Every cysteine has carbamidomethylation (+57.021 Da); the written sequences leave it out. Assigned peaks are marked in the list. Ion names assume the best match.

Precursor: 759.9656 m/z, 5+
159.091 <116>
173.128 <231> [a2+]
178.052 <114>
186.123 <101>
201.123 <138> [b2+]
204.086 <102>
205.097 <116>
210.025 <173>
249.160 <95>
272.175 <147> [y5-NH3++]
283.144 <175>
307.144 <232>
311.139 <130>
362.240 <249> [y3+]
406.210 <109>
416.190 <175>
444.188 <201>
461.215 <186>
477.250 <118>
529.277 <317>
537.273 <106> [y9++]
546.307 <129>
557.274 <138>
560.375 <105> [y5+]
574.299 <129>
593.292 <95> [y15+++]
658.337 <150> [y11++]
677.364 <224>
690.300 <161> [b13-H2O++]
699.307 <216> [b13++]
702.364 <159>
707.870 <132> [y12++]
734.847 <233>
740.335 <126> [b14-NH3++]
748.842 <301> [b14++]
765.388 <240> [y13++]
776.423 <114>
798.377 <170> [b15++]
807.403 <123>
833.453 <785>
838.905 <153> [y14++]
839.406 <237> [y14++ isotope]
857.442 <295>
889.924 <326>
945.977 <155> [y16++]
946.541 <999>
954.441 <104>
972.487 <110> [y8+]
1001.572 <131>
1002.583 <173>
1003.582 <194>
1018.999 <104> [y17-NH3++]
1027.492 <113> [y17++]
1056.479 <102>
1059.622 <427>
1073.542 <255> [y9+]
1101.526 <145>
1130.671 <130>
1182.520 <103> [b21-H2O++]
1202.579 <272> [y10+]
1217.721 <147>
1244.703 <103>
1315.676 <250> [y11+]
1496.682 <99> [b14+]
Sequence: LSNVNQMEHGETGVVFYLTM[Oxidation]DVLETDCHVVSKK [confident]
Monoisotopic mass: 3794.7954 Da
Share of listed intensity explained: 36%
Cleavages seen: 16 of 32
From protein: Fetuin B (fetub, A0A1S3KK24)
Position in protein: 60-92
Organism: Salmo salar
Stretches of unproven order: L1-S2, N3-G13, D26-H28, S31-K33

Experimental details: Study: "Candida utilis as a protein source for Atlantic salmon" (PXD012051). This sample is of Salmo salar origin. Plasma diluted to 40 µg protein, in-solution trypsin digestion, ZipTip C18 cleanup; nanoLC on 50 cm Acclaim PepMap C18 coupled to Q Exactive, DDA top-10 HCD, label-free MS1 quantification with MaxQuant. Sample conditions: material: blood plasma. Protease: trypsin. The instrument was Q Exactive.